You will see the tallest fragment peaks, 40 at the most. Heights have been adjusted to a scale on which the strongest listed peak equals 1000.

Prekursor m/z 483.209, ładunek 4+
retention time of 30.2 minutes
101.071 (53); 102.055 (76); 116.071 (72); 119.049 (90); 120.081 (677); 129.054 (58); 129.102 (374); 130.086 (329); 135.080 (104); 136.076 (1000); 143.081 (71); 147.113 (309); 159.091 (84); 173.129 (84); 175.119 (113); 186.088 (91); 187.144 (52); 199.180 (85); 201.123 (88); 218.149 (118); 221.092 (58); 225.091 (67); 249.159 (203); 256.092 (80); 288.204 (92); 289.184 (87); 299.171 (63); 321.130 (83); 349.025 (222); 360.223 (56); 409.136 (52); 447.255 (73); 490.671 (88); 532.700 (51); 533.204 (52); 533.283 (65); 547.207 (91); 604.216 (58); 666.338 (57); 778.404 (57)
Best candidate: LYGSEAFATDFQDSAAAK plus a calcium ion in place of two protons (+37.947 Da), site not determined, probability 40%
Peaks accounted for:
147.113	y1 +K
218.149	y2 +A
289.184	y3 +A
360.223	y4 +A
447.255	y5 +S
129.102	y1-H2O
130.086	y1-NH3
201.123	y2-NH3
249.159	a2
143.081	int. AA
221.092	int. YG
101.071	immonium Q
102.055	immonium E
120.081	immonium F
136.076	immonium Y

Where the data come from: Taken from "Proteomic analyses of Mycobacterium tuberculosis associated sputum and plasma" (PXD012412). Organisms in this study: Mycobacterium tuberculosis and Homo sapiens. Conditions of this sample: material: blood plasma; extract: FASP tryptic digest. The enzyme used for digestion was trypsin. The measurements used Q Exactive as the mass spectrometer and HCD for fragmentation.